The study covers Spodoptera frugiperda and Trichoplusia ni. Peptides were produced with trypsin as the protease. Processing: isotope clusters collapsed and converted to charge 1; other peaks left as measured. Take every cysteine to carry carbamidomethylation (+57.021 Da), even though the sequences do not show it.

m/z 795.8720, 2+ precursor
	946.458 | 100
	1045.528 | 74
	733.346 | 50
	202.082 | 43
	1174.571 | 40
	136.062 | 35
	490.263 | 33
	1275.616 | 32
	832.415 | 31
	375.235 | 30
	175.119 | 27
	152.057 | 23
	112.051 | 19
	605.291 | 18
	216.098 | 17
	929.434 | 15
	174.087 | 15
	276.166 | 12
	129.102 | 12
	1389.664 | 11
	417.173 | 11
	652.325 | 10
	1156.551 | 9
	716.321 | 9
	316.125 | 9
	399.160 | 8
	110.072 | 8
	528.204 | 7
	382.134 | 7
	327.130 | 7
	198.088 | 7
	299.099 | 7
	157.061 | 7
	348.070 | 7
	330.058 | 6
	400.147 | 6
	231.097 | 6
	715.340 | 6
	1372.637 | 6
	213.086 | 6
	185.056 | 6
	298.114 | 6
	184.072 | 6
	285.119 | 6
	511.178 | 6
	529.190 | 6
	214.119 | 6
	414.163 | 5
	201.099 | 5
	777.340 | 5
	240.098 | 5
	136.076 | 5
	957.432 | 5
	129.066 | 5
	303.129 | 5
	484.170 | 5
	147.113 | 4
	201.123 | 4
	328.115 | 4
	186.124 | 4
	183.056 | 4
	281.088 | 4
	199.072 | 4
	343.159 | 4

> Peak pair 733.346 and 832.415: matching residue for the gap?
Measured gap 99.069 versus residue mass 99.068: a match to valine (V).

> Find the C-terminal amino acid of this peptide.
Arginine (R)

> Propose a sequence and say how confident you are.
- NSNTEVNVQDDVTR - confident, 99%

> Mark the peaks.
175.119 (y1) | 276.166 (y2) | 375.235 (y3) | 490.263 (y4) | 605.291 (y5) | 733.346 (y6) | 832.415 (y7) | 946.458 (y8) | 1045.528 (y9) | 1174.571 (y10) | 1275.616 (y11) | 1389.664 (y12) | 202.082 (b2) | 316.125 (b3) | 417.173 (b4) | 715.340 (y6-H2O) | 716.321 (y6-NH3) | 929.434 (y8-NH3) | 1156.551 (y10-H2O) | 1372.637 (y12-NH3) | 184.072 (b2-H2O) | 185.056 (b2-NH3) | 298.114 (b3-H2O) | 299.099 (b3-NH3) | 399.160 (b4-H2O) | 400.147 (b4-NH3) | 528.204 (b5-H2O) | 529.190 (b5-NH3) | 174.087 (a2) | 186.124 (int VN-CO) | 198.088 (int NT-H2O) | 201.123 (int VT) | 213.086 (int TE-H2O) | 214.119 (int VN) | 216.098 (int NT) | 231.097 (int TE) | 285.119 (int SNT-H2O) | 303.129 (int SNT) | 343.159 (int EVN)

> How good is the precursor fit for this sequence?
Against the calculated m/z of 795.8713, the error is +0.8 ppm.